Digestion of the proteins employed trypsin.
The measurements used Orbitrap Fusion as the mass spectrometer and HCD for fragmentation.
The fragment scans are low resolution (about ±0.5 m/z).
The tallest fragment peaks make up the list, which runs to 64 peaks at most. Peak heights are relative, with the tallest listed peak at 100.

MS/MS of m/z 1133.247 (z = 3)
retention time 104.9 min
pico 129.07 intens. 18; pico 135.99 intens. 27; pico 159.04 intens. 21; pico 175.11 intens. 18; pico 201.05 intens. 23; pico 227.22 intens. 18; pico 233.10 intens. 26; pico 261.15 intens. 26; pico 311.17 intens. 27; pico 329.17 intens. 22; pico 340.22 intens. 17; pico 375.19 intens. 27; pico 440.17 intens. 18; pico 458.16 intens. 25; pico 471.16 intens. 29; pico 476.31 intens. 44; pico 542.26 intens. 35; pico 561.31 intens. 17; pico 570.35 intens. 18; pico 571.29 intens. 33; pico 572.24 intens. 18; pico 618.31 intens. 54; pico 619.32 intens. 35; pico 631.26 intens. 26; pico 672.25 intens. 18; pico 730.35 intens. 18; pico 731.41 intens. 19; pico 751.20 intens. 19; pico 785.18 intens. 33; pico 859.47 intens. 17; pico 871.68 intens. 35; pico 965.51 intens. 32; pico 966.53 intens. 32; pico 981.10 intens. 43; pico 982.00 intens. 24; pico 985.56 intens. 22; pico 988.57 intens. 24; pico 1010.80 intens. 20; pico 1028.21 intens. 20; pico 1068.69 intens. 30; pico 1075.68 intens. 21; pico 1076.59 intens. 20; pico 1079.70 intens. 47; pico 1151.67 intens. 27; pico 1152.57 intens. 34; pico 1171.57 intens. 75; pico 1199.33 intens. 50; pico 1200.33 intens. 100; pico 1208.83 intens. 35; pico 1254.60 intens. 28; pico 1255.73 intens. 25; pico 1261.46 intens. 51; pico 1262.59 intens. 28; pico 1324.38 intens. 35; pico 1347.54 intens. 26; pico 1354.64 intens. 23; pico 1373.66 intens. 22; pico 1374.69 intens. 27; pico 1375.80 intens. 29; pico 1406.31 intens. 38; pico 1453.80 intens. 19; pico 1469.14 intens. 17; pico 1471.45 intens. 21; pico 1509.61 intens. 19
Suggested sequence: FLNTLYTM[Oxidation]GPSPEPNMTILWSEKLPLNFK
Posterior probability: 85%
Other contenders: FLNTLYTMGPSPEPNM[Oxidation]TILWSEKLPLNFK (confidence 5%)
Chemical formula: C158H241N35O44S2
Theoretical neutral mass: 3396.7138 Da
Matched intensity: 37%
Bonds covered: 12 of 28
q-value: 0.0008
Residues whose order the peaks leave open: F1-L2, L5-M8, P10-I18, P25-K29
Ion assignments (best match):
pico 129.07 intens. 18 y1-18; pico 135.99 intens. 27 Imm-Y; pico 159.04 intens. 21 Imm-W; pico 175.11 intens. 18 none; pico 201.05 intens. 23 none; pico 227.22 intens. 18 none; pico 233.10 intens. 26 a2; pico 261.15 intens. 26 b2; pico 311.17 intens. 27 none; pico 329.17 intens. 22 none; pico 340.22 intens. 17 none; pico 375.19 intens. 27 b3; pico 440.17 intens. 18 none; pico 458.16 intens. 25 b4-18; pico 471.16 intens. 29 none; pico 476.31 intens. 44 b4; pico 542.26 intens. 35 none; pico 561.31 intens. 17 a5; pico 570.35 intens. 18 none; pico 571.29 intens. 33 b5-18; pico 572.24 intens. 18 none; pico 618.31 intens. 54 y5; pico 619.32 intens. 35 none; pico 631.26 intens. 26 y10^2+; pico 672.25 intens. 18 none; pico 730.35 intens. 18 none; pico 731.41 intens. 19 y6; pico 751.20 intens. 19 none; pico 785.18 intens. 33 none; pico 859.47 intens. 17 y7; pico 871.68 intens. 35 none; pico 965.51 intens. 32 none; pico 966.53 intens. 32 none; pico 981.10 intens. 43 none; pico 982.00 intens. 24 none; pico 985.56 intens. 22 none; pico 988.57 intens. 24 y8; pico 1010.80 intens. 20 none; pico 1028.21 intens. 20 none; pico 1068.69 intens. 30 b19^2+; pico 1075.68 intens. 21 y9; pico 1076.59 intens. 20 none; pico 1079.70 intens. 47 none; pico 1151.67 intens. 27 none; pico 1152.57 intens. 34 none; pico 1171.57 intens. 75 y20^2+; pico 1199.33 intens. 50 y21^2+; pico 1200.33 intens. 100 none; pico 1208.83 intens. 35 none; pico 1254.60 intens. 28 none; pico 1255.73 intens. 25 none; pico 1261.46 intens. 51 y10 or b22-18^2+; pico 1262.59 intens. 28 none; pico 1324.38 intens. 35 none; pico 1347.54 intens. 26 none; pico 1354.64 intens. 23 none; pico 1373.66 intens. 22 none; pico 1374.69 intens. 27 y11; pico 1375.80 intens. 29 y11 iso1; pico 1406.31 intens. 38 none; pico 1453.80 intens. 19 none; pico 1469.14 intens. 17 none; pico 1471.45 intens. 21 none; pico 1509.61 intens. 19 none